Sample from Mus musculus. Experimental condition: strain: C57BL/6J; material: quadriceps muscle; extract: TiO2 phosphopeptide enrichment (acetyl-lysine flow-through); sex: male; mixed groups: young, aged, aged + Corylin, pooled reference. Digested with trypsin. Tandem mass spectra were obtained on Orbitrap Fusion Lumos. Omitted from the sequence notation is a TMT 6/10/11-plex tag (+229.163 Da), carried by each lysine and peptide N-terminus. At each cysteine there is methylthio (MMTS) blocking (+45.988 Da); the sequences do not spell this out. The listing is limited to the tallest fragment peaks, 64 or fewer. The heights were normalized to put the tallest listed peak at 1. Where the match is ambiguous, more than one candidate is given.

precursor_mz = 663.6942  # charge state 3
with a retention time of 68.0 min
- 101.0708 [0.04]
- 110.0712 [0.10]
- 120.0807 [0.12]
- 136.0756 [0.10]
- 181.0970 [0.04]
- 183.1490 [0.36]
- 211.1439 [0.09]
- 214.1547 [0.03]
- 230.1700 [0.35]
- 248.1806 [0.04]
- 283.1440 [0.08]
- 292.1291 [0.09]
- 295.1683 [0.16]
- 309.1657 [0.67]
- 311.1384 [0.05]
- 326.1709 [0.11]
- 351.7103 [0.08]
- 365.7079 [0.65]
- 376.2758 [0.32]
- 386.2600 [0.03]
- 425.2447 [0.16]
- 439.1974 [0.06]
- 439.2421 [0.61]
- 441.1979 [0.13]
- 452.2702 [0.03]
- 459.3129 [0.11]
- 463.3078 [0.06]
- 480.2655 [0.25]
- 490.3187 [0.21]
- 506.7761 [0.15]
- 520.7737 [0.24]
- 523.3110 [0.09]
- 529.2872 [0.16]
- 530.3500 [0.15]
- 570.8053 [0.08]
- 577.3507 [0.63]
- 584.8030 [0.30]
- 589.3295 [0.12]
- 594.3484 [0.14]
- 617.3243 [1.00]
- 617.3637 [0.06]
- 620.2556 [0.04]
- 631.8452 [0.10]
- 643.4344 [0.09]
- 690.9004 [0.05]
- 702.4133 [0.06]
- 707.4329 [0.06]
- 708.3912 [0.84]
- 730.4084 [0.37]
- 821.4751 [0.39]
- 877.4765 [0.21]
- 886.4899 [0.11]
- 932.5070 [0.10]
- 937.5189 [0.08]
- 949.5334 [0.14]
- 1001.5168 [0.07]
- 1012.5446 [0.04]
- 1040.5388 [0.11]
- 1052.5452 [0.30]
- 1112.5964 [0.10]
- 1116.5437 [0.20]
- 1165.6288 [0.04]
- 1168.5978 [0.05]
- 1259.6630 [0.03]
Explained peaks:
- 376.28: y1
- 490.32: y2
- 577.35: y3
- 708.39: y4
- 821.48: y5
- 949.53: y6
- 1112.60: y7
- 1259.66: y8
- 480.27: b2
- 617.32: b3
- 309.17: b3^2
- 730.41: b4
- 365.71: b4^2
- 877.48: b5
- 439.24: b5^2
- 1040.54: b6
- 520.77: b6^2
- 1168.60: b7
- 584.80: b7^2
- 932.51: y6-NH3
- 452.27: a2
- 589.33: a3
- 702.41: a4
- 1012.54: a6
- 283.14: FY-CO internal
- 292.13: YQ internal
- 311.14: FY internal
- 439.20: FYQ internal
- 101.07: Imm-Q
- 110.07: Imm-H
- 120.08: Imm-F
- 136.08: Imm-Y
- 230.17: whole tag
Possible sequences: {"SYHIFYQIMSNK": "confident, 99%"}
PTMs: only the fixed ones | Formula: C87[13C]8H143N19[15N]2O23S | Theoretical neutral mass: 1988.0595 Da | Matched intensity: 71% | Backbone bonds with an ion: 10 of 11 | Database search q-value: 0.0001 | Measured neutral mass: 1988.061 Da | Stretches of unproven order: S1-Y2